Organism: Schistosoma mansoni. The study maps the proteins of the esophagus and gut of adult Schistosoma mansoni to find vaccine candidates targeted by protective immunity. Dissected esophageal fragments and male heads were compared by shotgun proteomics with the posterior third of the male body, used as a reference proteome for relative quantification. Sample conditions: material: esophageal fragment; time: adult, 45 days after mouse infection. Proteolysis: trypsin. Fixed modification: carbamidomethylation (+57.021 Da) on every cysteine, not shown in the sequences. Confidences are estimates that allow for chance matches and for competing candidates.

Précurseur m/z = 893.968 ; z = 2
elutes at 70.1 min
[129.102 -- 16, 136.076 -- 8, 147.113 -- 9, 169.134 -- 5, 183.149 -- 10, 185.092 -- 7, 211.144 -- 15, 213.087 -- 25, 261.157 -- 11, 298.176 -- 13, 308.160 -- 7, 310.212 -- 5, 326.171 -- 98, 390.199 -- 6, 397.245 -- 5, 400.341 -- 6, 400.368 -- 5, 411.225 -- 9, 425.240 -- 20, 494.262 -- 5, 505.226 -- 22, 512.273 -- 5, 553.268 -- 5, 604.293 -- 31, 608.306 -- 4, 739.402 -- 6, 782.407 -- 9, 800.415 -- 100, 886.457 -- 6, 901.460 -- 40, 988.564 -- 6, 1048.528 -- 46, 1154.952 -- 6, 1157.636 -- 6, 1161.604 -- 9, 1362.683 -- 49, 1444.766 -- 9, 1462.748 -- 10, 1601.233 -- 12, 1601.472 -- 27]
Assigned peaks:
y1-H2O: 129.102
y1: 147.113
int PL-CO: 183.149
a2: 185.092
int PL: 211.144
b2: 213.087
y3: 261.157
a3: 298.176
b3-H2O: 308.160
int PLV: 310.212
b3: 326.171
y4: 390.199
a4: 397.245
int PVVD: 411.225
b4: 425.240
b5-H2O: 494.262
y5: 505.226
b5: 512.273
y6: 604.293
b6-H2O: 608.306
b7: 739.402
y8-H2O: 782.407
y8: 800.415
b8: 886.457
y9: 901.460
y10: 1048.528
y11: 1161.604
y13: 1362.683
Leading candidate: DPLVSNLFTPVVDEGGK - high, 99%
Modifications: none | Elemental formula: C80H127N19O27 | Theoretical neutral mass: 1785.9149 Da | Explained intensity: 85% | Protein match: Paramyosin (A0A3Q0KIL4) | Position in protein: 608-624 | Protein's organism: Schistosoma mansoni | Order not shown by the fragments: D1-P2, P10-V11